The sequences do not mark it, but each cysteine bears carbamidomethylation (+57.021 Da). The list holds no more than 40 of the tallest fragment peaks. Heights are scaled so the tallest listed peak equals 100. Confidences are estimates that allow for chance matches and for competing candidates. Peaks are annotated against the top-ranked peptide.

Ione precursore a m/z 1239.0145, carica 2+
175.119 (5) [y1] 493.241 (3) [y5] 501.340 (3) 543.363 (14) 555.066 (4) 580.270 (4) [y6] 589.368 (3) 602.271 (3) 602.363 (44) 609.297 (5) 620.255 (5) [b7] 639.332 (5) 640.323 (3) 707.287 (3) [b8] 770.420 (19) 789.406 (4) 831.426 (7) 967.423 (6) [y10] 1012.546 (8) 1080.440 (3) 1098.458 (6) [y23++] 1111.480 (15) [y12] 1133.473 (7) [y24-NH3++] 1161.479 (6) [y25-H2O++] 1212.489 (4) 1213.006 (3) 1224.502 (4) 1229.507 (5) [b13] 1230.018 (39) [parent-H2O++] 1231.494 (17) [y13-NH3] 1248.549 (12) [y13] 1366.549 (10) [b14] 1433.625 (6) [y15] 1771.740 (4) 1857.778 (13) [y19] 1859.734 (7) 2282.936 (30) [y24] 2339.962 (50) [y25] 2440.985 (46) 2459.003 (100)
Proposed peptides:
1. HGSGSGHSSSYGQHGSGSGWSSSSGR	fairly high
PTMs: none
Calculated monoisotopic mass: 2476.0137 Da
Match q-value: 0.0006
Order not fixed by the main ion series: G4-H7, S9-Y11, G12-Q13, G15-S16, G17-W20, S22-G25

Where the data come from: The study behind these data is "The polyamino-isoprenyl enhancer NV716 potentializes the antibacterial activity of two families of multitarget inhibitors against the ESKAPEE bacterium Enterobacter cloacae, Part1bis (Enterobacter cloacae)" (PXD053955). The sample was taken from Enterobacter cloacae. Cleaved with trypsin. These spectra were measured on Q Exactive Plus. Fragment peaks have been charge-reduced to 1+ wherever their charge could be determined.